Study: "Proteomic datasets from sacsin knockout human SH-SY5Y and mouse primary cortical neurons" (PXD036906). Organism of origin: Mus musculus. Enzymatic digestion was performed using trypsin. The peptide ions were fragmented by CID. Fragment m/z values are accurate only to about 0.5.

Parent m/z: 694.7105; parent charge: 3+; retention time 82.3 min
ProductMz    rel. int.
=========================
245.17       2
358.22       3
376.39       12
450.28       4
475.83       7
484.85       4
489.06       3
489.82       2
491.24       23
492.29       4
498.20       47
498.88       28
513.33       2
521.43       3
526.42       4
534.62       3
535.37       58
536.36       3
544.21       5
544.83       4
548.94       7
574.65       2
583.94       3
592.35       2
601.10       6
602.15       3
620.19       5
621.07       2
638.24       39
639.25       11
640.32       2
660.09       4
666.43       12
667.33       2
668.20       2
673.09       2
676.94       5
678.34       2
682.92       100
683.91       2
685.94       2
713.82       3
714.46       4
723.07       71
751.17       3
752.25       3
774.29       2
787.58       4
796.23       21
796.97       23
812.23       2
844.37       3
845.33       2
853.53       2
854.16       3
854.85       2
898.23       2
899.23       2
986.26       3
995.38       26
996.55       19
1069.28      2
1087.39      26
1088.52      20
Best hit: [TMT6plex]-EELPNSSTPFLFDK[TMT6plex] (99%)
Elemental formula: C90[13C]8H150N18[15N]2O29
Monoisotopic mass: 2081.1087 Da
Precursor mass error: +0.5 ppm
Intensity explained: 61%
Organism: Mus musculus
Residues the ladder does not order: E1-L3, P4-S7, P9-F10, D13-K14
Explained peaks:
358.22	y1-H2O
376.39	y4^2 or y1
491.24	y2
492.29	y2 13C
498.20	y6^2
535.37	b8-H2O^2
544.21	b8^2
548.94	y7^2
601.10	b3
620.19	y3-H2O
621.07	y3-H2O 13C
638.24	y3
639.25	y3 13C
666.43	b10^2
723.07	b11^2
796.23	b12^2
986.26	b7
995.38	y6
996.55	y6 13C
1087.39	b8
1088.52	b8 13C